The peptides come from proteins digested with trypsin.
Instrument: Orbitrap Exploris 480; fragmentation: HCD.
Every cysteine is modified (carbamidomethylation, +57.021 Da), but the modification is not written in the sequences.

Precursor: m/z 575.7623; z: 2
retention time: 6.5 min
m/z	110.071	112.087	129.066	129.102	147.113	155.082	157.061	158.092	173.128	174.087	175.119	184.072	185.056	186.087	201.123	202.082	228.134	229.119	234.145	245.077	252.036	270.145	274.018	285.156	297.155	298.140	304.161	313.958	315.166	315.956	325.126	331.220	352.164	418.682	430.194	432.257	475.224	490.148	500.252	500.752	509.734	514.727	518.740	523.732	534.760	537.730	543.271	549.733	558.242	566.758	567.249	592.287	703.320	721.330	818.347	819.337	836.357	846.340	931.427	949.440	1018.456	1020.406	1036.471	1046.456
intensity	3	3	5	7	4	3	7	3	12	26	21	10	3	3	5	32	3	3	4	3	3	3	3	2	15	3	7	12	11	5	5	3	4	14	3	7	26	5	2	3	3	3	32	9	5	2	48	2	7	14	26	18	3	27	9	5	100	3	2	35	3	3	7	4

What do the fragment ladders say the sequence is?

Precursor m/z 575.7623 at 2+ works out to 1149.510 Da neutral mass.

The y ladder begins at 19.018 (water plus a proton) and is read from the C-terminus:
y1 175.119: +156.101 = R
y2 304.161: +129.042 = E
y3 432.257: +128.096 = K
y4 592.287: +160.030 = C(+57.02)
y5 721.330: +129.043 = E
y6 836.357: +115.027 = D
y7 949.440: +113.083 = L/I
y8 1036.471: +87.031 = S
Step from the last y ion to MH+: 114.05 = N

b ladder, read from the N-terminal end, beginning with a proton (1.007):
b2 202.082: +201.075 = possibly N + S
b3 315.166: +113.084 = L/I
b4 430.194: +115.028 = D

The matching peptide is NSIDECKER; 1149.508 Da is its calculated mass. These steps cannot tell L from I.

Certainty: near certain
Fragment ions: y1 at 175.119, y2 at 304.161, y3 at 432.257, y4 at 592.287, y5 at 721.330, y6 at 836.357, y6 2+ at 418.682, y7 at 949.440, y7 2+ at 475.224, y8 at 1036.471, y8 2+ at 518.740, b2 at 202.082, b3 at 315.166, b4 at 430.194, y1-NH3 at 158.092, y5-H2O at 703.320, y5-H2O 2+ at 352.164, y6-H2O at 818.347, y6-NH3 at 819.337, y7-H2O at 931.427, y8-H2O at 1018.456, y8-H2O 2+ at 509.734, b2-H2O at 184.072, b2-NH3 at 185.056, b3-H2O at 297.155, b3-NH3 at 298.140, a2 at 174.087, precursor-H2O 2+ at 566.758, precursor-NH3 2+ at 567.249, internal SI-CO at 173.128, internal SI at 201.123, internal ID at 229.119, internal DE at 245.077, immonium R-NH3 at 112.087